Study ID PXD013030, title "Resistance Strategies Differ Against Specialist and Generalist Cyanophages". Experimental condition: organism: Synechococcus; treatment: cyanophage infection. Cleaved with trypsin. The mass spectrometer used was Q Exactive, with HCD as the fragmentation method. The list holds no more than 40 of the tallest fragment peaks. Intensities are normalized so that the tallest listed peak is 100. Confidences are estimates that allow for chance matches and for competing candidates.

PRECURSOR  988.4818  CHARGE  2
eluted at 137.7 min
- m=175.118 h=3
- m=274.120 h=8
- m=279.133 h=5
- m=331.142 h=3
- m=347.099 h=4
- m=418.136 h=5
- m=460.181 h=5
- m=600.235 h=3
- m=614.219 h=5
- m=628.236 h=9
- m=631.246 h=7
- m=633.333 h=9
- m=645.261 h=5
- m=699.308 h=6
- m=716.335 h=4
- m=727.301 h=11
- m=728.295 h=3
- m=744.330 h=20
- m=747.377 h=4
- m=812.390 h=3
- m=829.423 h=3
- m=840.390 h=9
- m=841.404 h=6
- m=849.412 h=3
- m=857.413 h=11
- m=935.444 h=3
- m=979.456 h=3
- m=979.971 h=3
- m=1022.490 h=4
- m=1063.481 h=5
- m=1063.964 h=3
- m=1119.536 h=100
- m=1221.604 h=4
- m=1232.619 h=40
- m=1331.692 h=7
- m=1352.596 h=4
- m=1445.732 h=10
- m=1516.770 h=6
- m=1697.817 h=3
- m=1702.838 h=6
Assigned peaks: y2 +PY = 279.133, y5 +PTR = 633.333, y6 +N = 747.377, y8 +ST = 935.444, y9 +S = 1022.490, y10 +P = 1119.536, y11 +L = 1232.619, y12 +V = 1331.692, y13 +N = 1445.732, y14 +A = 1516.770, y16 +GE = 1702.838, b2 +IC(+57.02) = 274.120, b3 +G = 331.142, b4 +E = 460.181, b6 +AN = 645.261, b7 +V = 744.330, b8 +L = 857.413, b16 = 1697.817, b16^2 = 849.412, b6-17 = 628.236, b7-17 = 727.301, b8-17 = 840.390, a7 = 716.335, a8 = 829.423, precursor-17^2 = 979.971, internal-C(+57.02)GE = 347.099, internal-C(+57.02)GEA = 418.136
Potential peptides:
1) IC(+57.02)GEANVLPSSTNPTRPY [very high]
Formula: C84H134N24O29S
Precursor error: +1.1 ppm
Cleavages seen: 12 of 17
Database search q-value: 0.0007
Measured neutral mass: 1974.949 Da